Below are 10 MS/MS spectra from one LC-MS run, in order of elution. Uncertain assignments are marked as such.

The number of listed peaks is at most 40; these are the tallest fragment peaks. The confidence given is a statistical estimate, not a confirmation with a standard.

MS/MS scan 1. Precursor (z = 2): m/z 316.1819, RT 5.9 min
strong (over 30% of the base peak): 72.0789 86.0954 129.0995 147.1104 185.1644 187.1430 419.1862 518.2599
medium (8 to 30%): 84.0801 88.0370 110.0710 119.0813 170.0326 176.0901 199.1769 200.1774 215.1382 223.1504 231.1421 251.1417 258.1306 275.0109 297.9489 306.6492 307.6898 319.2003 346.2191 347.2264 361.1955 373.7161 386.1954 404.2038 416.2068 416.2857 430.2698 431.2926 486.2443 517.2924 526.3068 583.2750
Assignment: unidentified

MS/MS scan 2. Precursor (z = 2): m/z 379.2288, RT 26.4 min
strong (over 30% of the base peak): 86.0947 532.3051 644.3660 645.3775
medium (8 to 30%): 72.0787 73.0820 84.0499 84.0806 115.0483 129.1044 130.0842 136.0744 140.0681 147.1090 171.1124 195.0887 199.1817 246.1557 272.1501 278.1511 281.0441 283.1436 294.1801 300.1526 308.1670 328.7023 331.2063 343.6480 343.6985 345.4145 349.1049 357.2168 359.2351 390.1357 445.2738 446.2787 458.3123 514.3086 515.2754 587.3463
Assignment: IGEVIAR [likely, 70%] / other [long shot, 30%]
What each peak is:
* 72.0787 = immonium V
* 86.0947 = immonium L/I
* 171.1124 = b2
* 246.1557 = y2
* 294.1801 = y5²⁺
* 300.1526 = b3
* 359.2351 = y3
* 458.3123 = y4
* 587.3463 = y5
* 644.3660 = y6

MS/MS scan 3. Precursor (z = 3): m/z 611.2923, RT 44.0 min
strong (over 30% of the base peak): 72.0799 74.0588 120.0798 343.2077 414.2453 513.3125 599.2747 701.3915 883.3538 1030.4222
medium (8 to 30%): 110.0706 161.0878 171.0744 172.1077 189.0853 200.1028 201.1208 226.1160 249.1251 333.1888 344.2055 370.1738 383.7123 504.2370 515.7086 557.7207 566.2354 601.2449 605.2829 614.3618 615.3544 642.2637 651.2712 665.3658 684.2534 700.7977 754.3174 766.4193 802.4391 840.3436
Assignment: unknown

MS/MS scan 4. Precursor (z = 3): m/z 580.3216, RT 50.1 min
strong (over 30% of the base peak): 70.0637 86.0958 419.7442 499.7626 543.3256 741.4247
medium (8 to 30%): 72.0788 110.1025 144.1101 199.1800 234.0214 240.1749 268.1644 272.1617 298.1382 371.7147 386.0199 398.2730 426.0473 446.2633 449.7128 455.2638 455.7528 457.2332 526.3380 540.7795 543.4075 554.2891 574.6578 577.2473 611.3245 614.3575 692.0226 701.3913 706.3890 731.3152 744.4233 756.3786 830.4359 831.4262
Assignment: not identified

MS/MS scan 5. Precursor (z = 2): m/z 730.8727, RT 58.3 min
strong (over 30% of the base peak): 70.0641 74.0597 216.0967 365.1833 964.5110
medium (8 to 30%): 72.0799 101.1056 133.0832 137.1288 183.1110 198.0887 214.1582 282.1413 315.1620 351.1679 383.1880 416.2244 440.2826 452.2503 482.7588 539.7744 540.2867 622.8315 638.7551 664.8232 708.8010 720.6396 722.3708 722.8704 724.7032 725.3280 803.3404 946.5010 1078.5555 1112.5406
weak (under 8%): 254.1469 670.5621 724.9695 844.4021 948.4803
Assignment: no reliable match

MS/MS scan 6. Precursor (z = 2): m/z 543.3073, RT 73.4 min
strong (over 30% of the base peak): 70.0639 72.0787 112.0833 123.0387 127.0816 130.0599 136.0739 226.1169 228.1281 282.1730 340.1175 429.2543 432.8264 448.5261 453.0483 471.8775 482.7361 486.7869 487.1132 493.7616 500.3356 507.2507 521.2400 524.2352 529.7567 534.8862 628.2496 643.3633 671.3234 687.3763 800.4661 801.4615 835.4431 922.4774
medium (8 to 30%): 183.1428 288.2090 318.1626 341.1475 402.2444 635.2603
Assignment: unknown

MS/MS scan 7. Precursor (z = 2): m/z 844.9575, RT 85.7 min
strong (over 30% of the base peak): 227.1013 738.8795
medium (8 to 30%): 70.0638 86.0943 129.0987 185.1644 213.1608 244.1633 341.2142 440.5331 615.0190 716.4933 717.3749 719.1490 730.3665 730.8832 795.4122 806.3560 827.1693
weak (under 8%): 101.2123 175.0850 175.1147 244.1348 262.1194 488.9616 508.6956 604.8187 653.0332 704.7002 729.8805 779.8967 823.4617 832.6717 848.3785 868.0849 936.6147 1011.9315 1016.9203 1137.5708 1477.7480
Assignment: no confident match

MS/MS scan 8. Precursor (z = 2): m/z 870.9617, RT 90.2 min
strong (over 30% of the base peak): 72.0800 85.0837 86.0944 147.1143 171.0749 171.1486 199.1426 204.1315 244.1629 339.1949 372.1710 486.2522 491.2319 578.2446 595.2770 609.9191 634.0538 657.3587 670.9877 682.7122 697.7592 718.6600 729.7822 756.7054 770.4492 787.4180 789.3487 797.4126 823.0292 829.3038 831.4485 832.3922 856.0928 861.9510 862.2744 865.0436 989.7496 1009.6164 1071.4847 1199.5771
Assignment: not identified

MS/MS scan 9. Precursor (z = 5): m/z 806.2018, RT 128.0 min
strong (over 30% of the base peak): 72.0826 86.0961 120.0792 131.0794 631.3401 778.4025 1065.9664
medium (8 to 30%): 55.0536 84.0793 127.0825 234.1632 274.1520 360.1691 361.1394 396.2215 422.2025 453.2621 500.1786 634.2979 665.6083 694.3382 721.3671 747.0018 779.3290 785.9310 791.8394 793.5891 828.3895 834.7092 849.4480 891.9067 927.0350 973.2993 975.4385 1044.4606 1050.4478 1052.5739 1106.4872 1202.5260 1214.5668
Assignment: unidentified

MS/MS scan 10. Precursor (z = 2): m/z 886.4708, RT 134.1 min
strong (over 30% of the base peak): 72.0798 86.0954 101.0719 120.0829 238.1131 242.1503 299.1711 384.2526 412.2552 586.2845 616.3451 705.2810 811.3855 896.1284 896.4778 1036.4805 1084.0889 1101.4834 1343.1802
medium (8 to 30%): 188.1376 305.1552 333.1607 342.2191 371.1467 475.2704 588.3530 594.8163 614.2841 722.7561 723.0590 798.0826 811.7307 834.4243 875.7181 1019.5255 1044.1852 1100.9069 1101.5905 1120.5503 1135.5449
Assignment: unidentified

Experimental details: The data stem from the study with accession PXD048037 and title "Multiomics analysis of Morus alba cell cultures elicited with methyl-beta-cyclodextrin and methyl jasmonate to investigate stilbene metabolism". Sample organism: Morus alba. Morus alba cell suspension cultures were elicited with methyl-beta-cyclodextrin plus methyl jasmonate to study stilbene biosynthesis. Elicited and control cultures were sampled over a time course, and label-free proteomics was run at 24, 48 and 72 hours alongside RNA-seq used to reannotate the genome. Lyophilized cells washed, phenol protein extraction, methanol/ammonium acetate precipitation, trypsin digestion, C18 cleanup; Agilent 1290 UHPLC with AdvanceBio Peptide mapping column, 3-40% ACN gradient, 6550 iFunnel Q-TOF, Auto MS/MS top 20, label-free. The sample: material: suspension culture cells; extract: total protein, phenol extraction, tryptic digest. Proteins were proteolysed with trypsin. Acquisition details: instrument 6550 iFunnel Q-TOF LC/MS, fragmentation CID.